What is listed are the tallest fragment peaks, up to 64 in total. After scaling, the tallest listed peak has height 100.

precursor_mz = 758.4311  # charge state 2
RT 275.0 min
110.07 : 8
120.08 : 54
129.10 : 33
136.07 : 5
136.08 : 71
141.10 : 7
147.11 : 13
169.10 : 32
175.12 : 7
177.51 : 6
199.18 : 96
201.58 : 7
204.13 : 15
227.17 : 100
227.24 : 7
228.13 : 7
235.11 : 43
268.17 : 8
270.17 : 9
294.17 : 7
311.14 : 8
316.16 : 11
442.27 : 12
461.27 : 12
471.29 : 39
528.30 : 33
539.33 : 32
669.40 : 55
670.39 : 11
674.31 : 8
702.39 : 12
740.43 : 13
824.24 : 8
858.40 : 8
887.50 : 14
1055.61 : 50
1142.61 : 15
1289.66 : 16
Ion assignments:
- y1 +K, 147.11
- y2 +G, 204.13
- y5 +PAV, 471.29
- y7 +PT, 669.40
- y8 +A, 740.43
- y9 +F, 887.50
- y11²⁺ +PA, 528.30
- b2 +LI, 227.17
- b4 +FS, 461.27
- b11, 1142.61
- y1-H2O, 129.10
- a2, 199.18
- int. PA-CO, 141.10
- int. PA, 169.10
- int. AVG, 228.13
- int. FS, 235.11
- int. PAV, 268.17
- imm. F, 120.08
Assignment: LIFSPAFAPTPAVGK (firm)
Elemental formula: C74H114N16O18
Precursor mass error: -1.4 ppm
Share of listed intensity explained: 66%
Backbone bonds with an ion: 9 of 14

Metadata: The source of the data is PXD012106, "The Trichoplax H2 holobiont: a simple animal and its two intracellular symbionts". Sample: Trichoplax sp. H2. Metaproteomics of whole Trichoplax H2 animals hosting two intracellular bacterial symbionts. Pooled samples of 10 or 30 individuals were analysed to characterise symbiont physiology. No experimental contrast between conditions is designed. Conditions of this sample: material: whole animals. The protein sample was treated with trypsin for digestion. Spectra were recorded on Q Exactive using HCD fragmentation.